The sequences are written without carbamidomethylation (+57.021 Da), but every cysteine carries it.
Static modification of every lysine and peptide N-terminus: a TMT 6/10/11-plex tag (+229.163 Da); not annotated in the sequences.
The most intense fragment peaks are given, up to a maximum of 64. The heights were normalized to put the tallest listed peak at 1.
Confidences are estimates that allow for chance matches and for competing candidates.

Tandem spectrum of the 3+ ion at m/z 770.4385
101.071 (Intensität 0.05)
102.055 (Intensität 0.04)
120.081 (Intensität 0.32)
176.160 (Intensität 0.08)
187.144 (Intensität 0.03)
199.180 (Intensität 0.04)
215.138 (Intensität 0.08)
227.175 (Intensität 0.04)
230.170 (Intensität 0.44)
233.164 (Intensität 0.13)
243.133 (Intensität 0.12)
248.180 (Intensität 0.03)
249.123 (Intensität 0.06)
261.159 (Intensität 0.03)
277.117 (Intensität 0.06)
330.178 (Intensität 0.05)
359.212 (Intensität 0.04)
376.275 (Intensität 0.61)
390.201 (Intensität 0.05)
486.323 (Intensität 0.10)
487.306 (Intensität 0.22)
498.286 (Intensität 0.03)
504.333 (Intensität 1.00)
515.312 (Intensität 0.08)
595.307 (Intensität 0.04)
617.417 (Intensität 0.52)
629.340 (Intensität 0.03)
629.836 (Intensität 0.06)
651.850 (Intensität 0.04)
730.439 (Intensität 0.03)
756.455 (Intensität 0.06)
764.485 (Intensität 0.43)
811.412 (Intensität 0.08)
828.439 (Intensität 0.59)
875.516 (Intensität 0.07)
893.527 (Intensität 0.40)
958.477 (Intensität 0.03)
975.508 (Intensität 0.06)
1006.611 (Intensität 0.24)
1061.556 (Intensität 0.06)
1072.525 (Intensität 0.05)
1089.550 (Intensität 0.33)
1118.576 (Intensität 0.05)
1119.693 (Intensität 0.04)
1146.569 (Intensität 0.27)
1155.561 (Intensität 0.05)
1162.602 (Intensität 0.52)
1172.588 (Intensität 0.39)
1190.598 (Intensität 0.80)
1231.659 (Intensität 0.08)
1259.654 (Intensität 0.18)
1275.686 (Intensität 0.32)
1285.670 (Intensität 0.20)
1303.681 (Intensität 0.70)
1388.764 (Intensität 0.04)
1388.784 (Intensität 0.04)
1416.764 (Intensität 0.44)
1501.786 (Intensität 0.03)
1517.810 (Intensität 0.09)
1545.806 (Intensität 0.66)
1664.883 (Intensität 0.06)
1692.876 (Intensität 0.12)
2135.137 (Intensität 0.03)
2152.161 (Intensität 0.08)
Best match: ERPTDFNTLLEFIQK
Posterior probability: 99%
Explained intensity: 90% | Cleavages seen: 12 of 14 | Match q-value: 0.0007 | Source protein: Conserved oligomeric Golgi complex subunit 7 (NEMVEDRAFT_v1g119484, A7SIE6) | Precursor neutral mass: 2308.294 Da | Residues whose order the peaks leave open: P3-D5
Identified fragments:
101.071,imm(Q)
102.055,imm(E)
120.081,imm(F)
187.144,int(TL-CO)
199.180,int(LL-CO)
215.138,int(TL)
227.175,int(LL)
230.170,whole tag
233.164,int(FI-CO)
243.133,int(LE)
249.123,int(EF-CO)
261.159,int(FI)
277.117,int(EF)
359.212,b1
376.275,y1
390.201,int(LEF)
486.323,y2-H2O
487.306,y2-NH3
498.286,b2-NH3
504.333,y2
515.312,b2
617.417,y3
764.485,y4
811.412,b5-NH3
828.439,b5
875.516,y5-H2O
893.527,y5
958.477,b6-NH3
975.508,b6
1006.611,y6
1061.556,a7
1072.525,b7-NH3
1089.550,b7
1119.693,y7
1162.602,a8
1172.588,b8-H2O
1190.598,b8
1275.686,a9
1285.670,b9-H2O
1303.681,b9
1388.764,a10
1416.764,b10
1517.810,a11
1545.806,b11
1664.883,a12
1692.876,b12

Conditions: The sample was prepared from Nematostella vectensis. Proteins were digested with trypsin. Analysis was carried out on Q Exactive.